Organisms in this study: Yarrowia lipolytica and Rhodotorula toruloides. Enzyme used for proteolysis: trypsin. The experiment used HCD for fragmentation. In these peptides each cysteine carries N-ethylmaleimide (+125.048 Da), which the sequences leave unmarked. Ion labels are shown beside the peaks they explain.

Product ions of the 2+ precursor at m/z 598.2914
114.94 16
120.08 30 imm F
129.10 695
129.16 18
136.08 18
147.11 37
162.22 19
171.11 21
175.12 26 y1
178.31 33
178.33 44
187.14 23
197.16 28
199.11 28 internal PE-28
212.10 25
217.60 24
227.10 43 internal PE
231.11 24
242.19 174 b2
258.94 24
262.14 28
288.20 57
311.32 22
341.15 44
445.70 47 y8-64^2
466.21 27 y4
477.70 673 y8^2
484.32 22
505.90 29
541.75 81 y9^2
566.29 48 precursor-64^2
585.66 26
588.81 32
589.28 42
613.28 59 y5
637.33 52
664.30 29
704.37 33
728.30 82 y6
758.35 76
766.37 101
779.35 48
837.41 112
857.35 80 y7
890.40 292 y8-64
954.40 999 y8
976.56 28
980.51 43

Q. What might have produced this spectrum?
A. LKPEDFGM(+15.99)SR - 99%

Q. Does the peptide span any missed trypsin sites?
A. Zero.